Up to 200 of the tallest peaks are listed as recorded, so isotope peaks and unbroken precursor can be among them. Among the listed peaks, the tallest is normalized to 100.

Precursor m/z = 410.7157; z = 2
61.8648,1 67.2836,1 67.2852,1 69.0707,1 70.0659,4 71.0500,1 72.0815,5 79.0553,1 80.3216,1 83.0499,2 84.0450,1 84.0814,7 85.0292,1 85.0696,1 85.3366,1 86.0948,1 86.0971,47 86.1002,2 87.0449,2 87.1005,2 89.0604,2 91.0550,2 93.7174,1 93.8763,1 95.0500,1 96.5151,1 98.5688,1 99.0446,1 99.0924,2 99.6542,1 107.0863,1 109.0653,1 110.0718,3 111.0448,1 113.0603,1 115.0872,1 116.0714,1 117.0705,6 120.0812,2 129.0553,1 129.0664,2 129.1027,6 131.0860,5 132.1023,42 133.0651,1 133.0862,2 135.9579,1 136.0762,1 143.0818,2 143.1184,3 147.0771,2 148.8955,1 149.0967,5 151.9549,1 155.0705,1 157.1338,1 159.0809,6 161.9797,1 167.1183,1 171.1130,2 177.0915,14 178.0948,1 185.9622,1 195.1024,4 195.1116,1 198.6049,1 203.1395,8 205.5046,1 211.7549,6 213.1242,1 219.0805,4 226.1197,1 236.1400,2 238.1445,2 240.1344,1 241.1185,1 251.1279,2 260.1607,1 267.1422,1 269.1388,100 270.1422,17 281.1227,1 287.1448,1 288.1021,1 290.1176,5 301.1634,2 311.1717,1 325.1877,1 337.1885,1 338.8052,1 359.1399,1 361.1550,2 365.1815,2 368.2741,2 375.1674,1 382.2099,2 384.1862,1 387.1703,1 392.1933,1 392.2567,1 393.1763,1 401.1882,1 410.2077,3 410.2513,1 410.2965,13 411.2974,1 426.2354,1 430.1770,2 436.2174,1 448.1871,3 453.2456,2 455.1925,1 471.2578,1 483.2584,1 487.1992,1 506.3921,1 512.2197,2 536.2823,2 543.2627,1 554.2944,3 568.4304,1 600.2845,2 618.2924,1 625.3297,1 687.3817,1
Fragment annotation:
ion	m/z
imm. L/I	86.0971
y1	132.1023
y2	203.1395
b3	290.1176
b7-64	554.2944
b5	448.1871
b5-18	430.1770
b7-18	600.2845
b4	361.1550
b2	143.0818
imm. L/I isotope	87.1005
a2	115.0872
b7	618.2924
b6-18	543.2627
b3-64	226.1197
b8-64	625.3297
y3	260.1607
b5-64	384.1862
Candidate peptides: {"AAM(ox)ASLGAL": "99%"}
Theoretical neutral mass: 819.4160 Da
Explained intensity: 28%
Precursor neutral mass: 819.417 Da
Order not shown by the fragments: none

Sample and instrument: Source species: Homo sapiens. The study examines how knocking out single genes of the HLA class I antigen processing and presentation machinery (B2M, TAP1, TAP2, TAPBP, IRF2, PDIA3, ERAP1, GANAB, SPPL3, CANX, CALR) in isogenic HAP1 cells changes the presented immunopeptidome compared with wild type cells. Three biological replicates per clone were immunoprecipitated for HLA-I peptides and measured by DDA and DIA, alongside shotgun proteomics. Experimental condition: strain: HAP1; material: cultured cells; extract: HLA class I immunopeptides (W6/32 immunoprecipitation). Digestion protocol: none (no protease). Fragmentation: HCD; instrument: Q Exactive HF.